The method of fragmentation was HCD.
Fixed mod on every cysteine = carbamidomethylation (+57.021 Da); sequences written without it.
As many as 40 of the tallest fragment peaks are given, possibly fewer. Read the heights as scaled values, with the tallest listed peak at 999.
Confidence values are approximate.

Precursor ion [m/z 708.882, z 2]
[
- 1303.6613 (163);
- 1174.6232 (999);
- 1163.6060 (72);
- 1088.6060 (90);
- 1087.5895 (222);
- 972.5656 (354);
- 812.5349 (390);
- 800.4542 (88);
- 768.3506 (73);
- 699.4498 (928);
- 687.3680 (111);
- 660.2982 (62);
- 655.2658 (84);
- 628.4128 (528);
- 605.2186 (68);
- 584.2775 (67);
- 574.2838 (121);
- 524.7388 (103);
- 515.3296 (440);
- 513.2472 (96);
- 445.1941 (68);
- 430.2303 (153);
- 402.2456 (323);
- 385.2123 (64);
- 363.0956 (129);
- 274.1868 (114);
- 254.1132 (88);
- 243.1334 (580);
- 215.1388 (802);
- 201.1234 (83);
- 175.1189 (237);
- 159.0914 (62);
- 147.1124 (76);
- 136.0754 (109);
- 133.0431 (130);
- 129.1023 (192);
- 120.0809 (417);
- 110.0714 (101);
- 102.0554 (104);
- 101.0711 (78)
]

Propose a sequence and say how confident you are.
IESDCLALLQVR
Probability correct: 0.99
Runners-up: none

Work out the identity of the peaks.
Q immonium 101.0711, E immonium 102.0554, C(cam) immonium 133.0431, y1 175.1189, a2 215.1388, b2 243.1334, y2 274.1868, internal SDC 363.0956, y3 402.2456, b4 445.1941, y4 515.3296, b5 605.2186, y5 628.4128, y6 699.4498, y7 812.5349, y8 972.5656, y9 1087.5895, y10 1174.6232, y11 1303.6613

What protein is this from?
Hexokinase-2 (HK2, P52789), residues 790 to 801.

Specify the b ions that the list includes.
b2, b4 and b5.

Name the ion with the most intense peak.
What appears at m/z 1174.6232 is y10, namely the last 10 residues (SDCLALLQVR), charge 1+.

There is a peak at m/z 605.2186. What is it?
The m/z 605.2186 peak is b5, meaning the first 5 residues (IESDC), charge 1+.